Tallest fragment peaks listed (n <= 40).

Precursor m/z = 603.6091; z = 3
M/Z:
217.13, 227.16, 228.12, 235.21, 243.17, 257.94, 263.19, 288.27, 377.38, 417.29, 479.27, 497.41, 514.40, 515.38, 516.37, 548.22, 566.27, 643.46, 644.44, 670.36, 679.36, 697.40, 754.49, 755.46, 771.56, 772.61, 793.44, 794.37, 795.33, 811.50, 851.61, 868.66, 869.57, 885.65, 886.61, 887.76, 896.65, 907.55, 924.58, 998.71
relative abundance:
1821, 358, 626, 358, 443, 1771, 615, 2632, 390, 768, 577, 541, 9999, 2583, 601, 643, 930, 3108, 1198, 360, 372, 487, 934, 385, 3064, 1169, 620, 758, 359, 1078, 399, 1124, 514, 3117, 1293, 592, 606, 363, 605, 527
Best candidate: TDFDSMNLNQEPEIR
Est. probability: 99%
Runners-up: n/a
PTMs: none
Calculated mass: 1807.8047 Da
Precursor mass error: +0.4 ppm
Matched intensity: 87%
Cleavages seen: 11 of 14
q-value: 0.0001
Precursor neutral mass: 1807.805 Da
Order taken from the database: T1-D2, F3-D4, I14-R15
Ion assignments: 217.13 b2, 257.94 y4^2, 288.27 y2, 417.29 y3, 479.27 b4, 497.41 y4-NH3, 514.40 y4, 515.38 y4+i, 566.27 b5, 643.46 y5, 644.44 y5+i, 679.36 b6-H2O, 697.40 b6, 754.49 y6-NH3, 755.46 y6-NH3+i, 771.56 y6, 772.61 y6+i, 793.44 b7-H2O, 794.37 b7-NH3, 795.33 b7-NH3+i, 811.50 b7, 868.66 y7-NH3, 869.57 y7-NH3+i, 885.65 y7, 886.61 y7+i, 924.58 b8, 998.71 y8

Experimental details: Organism: Arabidopsis thaliana. Conditions of this sample: genotype: DCS4 overexpression (Flag tag); treatment: immunoprecipitation bait DCS4 (Flag tag). Proteins were cut into peptides with trypsin. The spectra come from Orbitrap Fusion, and fragmentation was by HCD. Fragment tolerance: 0.5 m/z.